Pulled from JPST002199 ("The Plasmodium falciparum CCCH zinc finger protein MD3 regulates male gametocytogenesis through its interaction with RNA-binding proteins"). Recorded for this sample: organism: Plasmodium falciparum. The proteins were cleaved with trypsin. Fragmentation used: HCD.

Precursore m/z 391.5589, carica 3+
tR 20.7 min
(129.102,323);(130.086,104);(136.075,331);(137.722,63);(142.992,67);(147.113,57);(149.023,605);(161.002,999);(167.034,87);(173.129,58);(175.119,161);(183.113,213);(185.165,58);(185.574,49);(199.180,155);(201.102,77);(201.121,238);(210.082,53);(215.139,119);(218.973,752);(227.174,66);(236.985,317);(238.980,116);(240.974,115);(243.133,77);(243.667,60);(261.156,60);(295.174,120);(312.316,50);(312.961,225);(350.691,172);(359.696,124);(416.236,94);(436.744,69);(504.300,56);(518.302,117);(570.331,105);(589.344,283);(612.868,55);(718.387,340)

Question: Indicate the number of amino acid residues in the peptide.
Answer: The peptide has 10 residues.

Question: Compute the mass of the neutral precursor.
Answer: M = (m/z − 1.00728) × 3 = 1171.655 Da.

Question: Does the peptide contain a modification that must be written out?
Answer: Modifications to report: none.

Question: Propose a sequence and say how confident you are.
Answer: EVLLEANTKR
Reliability: confident

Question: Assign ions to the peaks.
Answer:
y1	175.12
a2	201.12
y5++	295.17
y6-H2O++	350.69
y6++	359.70
y7++	416.24
y4	518.30
y5	589.34
y6	718.39

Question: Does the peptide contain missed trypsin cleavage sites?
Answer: No cut occurred after K9, so the count is 1.

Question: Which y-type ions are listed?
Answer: y1, y4, y5, y6 and y7.

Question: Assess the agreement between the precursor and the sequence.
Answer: Theoretical m/z = 391.5593, thus error = -1.0 ppm.

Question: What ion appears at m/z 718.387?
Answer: At m/z 718.387 the ion is y6, which denotes the last 6 residues (EANTKR), charge 1+.